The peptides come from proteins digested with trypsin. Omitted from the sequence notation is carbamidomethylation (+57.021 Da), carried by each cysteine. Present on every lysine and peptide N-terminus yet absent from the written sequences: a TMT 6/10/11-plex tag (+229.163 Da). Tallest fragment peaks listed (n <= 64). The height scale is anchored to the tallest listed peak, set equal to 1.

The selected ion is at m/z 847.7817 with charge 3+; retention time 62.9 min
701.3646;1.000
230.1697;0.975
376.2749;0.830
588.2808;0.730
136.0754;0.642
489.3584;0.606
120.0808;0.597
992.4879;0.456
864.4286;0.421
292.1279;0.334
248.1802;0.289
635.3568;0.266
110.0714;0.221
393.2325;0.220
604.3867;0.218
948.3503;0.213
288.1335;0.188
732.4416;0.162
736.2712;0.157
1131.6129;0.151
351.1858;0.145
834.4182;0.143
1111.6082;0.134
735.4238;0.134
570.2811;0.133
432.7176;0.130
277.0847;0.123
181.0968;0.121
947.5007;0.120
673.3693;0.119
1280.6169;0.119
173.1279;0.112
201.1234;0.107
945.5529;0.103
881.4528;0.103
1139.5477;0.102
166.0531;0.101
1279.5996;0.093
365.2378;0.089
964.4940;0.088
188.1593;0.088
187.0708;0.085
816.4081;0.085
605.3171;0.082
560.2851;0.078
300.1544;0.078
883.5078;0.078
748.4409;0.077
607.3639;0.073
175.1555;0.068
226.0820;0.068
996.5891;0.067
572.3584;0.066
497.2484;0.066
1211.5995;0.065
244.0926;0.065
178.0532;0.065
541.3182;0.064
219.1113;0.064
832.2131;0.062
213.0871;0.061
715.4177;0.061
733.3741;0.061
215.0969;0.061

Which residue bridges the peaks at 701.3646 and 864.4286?
Gap: 163.0640 | Match: tyrosine (Y) | Residue mass: 163.0633

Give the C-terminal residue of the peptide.
It is lysine (K).

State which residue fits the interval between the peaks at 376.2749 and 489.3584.
The peaks are 113.0835 apart, matching leucine or isoleucine (L/I) with residue mass 113.0841.

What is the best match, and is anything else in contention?
DNEIYQFASIGEVNQDLK
Match probability: 0.99

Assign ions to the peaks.
120.0808 (imm F); 136.0754 (imm Y); 173.1279 (int SI-CO); 187.0708 (int GE); 201.1234 (int SI); 219.1113 (int FA); 226.0820 (int NE-H2O); 230.1697 (tag ion); 244.0926 (int NE); 292.1279 (int YQ); 300.1544 (int IGE); 376.2749 (y(1)); 489.3584 (y(2)); 560.2851 (a(3)); 588.2808 (b(3)); 604.3867 (y(3)); 673.3693 (a(4)); 701.3646 (b(4)); 715.4177 (y(4)-NH3); 732.4416 (y(4)); 864.4286 (b(5)); 945.5529 (y(6)); 964.4940 (a(6)); 992.4879 (b(6)); 1131.6129 (y(8)); 1139.5477 (b(7))

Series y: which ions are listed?
y1, y2, y3, y4, y6 and y8.

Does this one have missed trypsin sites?
No site was missed.

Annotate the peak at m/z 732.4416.
You are looking at y(4) at m/z 732.4416, which corresponds to the last 4 residues (QDLK), charge 1+.

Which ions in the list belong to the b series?
b3, b4, b5, b6 and b7.